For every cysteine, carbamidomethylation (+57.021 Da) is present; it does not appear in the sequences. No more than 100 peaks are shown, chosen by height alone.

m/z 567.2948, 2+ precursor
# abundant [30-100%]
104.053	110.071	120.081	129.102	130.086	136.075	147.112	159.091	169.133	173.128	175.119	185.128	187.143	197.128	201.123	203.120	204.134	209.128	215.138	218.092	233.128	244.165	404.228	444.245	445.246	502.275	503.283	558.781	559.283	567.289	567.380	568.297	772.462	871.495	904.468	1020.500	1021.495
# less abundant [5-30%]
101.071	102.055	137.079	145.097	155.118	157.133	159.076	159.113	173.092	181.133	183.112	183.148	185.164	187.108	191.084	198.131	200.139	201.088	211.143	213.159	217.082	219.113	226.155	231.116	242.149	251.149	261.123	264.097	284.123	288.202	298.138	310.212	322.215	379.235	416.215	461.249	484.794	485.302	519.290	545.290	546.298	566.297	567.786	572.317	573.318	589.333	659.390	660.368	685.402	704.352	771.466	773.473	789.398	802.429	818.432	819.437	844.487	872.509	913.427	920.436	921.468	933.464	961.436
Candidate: ISDSDLVWAK
Confidence: confident
Runners-up: nothing close
Chemical formula: C51H80N12O17
Error: -1.2 ppm
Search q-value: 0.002
Ion assignments: 147.112 y1+ | 404.228 y3+ | 818.432 y7+ | 933.464 y8+ | 1020.500 y9+ | 201.123 b2+ | 129.102 y1-H2O+ | 130.086 y1-NH3+ | 200.139 y2-H2O+ | 183.112 b2-H2O+ | 298.138 b3-H2O+ | 173.128 a2+ | 558.781 parent-NH3++ | 159.091 imm. W | 559.283 parent-NH3++ isotope | 1021.495 y9+ isotope

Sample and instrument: Sample source (organism): Arabidopsis thaliana. Proteins were cut into peptides with trypsin. The instrument was LTQ, and the fragmentation method was HCD.